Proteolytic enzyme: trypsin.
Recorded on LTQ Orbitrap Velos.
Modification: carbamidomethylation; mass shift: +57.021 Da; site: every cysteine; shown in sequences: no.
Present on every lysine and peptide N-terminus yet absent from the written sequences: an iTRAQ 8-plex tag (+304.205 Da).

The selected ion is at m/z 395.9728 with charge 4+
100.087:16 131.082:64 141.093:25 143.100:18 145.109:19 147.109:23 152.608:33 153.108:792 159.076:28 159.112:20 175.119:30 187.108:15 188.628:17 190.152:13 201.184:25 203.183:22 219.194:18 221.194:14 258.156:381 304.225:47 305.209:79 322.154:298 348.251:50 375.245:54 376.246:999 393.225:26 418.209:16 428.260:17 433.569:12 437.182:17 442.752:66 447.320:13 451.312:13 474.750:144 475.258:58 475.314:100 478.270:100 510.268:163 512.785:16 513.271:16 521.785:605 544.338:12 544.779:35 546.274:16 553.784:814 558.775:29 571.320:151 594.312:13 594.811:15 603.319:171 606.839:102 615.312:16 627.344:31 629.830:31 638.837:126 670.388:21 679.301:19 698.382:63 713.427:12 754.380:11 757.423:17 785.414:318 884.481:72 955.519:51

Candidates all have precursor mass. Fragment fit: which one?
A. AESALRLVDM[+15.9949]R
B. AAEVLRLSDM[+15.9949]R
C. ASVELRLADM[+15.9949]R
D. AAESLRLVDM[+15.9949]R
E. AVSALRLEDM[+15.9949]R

Answer: E

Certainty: secure
Assigned peaks: 131.082 int(SA-CO) | 159.076 int(SA) | 159.112 int(VS-CO) | 175.119 y1 | 187.108 int(VS) | 258.156 y2-CH4SO | 322.154 y2 | 348.251 a1 | 376.246 b1 | 418.209 y6(2+) | 428.260 int(SALR) | 437.182 y3 | 442.752 y7-CH4SO(2+) | 447.320 a2 | 474.750 y7(2+) | 475.314 b2 | 478.270 y8-CH4SO(2+) | 510.268 y8(2+) | 521.785 y9-CH4SO(2+) | 544.338 b3-H2O | 544.779 y9-H2O(2+) | 553.784 y9(2+) | 571.320 y10-CH4SO(2+) | 594.312 y10-H2O(2+) | 594.811 y10-NH3(2+) | 603.319 y10(2+) | 615.312 y5-CH4SO | 679.301 y5